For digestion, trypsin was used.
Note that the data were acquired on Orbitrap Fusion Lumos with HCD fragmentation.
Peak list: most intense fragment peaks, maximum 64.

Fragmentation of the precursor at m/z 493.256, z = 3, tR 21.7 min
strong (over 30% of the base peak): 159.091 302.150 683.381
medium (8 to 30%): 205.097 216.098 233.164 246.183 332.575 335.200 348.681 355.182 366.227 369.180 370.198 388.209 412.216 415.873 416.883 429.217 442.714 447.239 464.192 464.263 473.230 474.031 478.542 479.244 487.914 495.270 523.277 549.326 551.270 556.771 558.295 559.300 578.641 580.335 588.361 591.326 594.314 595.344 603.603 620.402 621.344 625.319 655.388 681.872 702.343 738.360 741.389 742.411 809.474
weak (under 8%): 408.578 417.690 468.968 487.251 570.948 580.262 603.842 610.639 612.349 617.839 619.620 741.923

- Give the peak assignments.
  {"y3 +SQK(+4)": 366.227, "y4 +E": 495.270, "b3 +HLH": 388.209, "b4 +Y": 551.270, "b5^2 +W": 369.180, "b6^2 +F": 442.714, "b8^2 +VE": 556.771, "b3-18": 370.198, "a4": 523.277, "p-18^3": 487.251, "immonium W": 159.091}

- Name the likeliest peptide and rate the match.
  HLHYWFVESQK(+4) [confident]